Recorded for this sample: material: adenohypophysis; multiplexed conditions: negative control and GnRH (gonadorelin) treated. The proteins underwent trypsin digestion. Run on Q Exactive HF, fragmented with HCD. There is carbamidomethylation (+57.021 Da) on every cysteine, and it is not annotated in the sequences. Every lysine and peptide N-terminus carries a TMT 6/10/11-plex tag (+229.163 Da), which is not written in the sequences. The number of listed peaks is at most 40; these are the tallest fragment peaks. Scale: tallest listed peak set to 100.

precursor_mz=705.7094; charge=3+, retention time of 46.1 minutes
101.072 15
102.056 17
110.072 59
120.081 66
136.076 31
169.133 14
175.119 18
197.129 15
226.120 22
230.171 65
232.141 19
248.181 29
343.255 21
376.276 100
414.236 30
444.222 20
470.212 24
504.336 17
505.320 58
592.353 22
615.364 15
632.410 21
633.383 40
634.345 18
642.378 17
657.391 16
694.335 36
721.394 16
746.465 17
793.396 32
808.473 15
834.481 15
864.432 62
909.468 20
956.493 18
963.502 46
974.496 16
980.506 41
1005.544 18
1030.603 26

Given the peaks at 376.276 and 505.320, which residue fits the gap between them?
Gap of 129.044 observed, consistent with residue mass 129.043 for glutamate (E).

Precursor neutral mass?
First m/z − 1.00728, then × 3: 2114.106 Da.

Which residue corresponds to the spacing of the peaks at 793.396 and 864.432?
They sit 71.036 apart, and that matches alanine (A) (residue mass 71.037).

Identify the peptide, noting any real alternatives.
  YDGQ(deam)VAVFGSDLQEK (confidence 95%)

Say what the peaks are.
376.276 y1 +K
505.320 y2 +E
633.383 y3 +Q
746.465 y4 +L
1005.544 y7 +GSD
793.396 b5
864.432 b6 +A
963.502 b7 +V
615.364 y3-H2O
101.072 imm Q
102.056 imm E
120.081 imm F
136.076 imm Y
230.171 intact tag

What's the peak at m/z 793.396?
Peak m/z 793.396 -> b5: the first 5 residues (YDGQV), charge 1+.